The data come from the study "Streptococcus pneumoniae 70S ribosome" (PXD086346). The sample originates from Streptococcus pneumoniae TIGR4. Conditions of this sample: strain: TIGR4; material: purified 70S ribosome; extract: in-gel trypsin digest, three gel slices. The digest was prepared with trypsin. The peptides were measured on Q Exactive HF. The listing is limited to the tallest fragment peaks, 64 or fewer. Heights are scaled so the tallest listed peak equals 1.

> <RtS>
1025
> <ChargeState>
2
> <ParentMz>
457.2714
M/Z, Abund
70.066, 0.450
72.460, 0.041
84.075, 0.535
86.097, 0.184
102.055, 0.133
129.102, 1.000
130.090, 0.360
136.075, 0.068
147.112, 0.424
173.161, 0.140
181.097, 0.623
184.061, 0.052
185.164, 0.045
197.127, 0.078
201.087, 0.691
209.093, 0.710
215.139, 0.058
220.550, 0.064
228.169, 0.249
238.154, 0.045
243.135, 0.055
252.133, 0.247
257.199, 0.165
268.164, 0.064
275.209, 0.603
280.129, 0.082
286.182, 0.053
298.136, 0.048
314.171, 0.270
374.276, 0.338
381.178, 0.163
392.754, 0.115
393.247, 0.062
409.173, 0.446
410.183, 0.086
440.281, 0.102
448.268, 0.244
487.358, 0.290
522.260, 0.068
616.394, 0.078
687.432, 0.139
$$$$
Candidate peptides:
1. EPAEIVKK (high)
Mods: none
Molecular formula: C41H72N10O13
Error: +0.2 ppm
Bond coverage: 7 of 7
Observed mass: 912.528 Da
Matched peaks: [(70.066, "imm(P)"), (86.097, "imm(L/I)"), (102.055, "a1"), (129.102, "y1-H2O"), (147.112, "y1"), (201.087, "internal AE"), (209.093, "b2-H2O"), (215.139, "internal EI-CO"), (228.169, "internal VK"), (243.135, "internal EI"), (275.209, "y2"), (280.129, "b3-H2O"), (298.136, "b3"), (314.171, "internal AEI"), (374.276, "y3"), (392.754, "y7 2+"), (409.173, "b4-H2O"), (448.268, "precursor-H2O 2+"), (487.358, "y4"), (522.260, "b5-H2O"), (616.394, "y5"), (687.432, "y6")]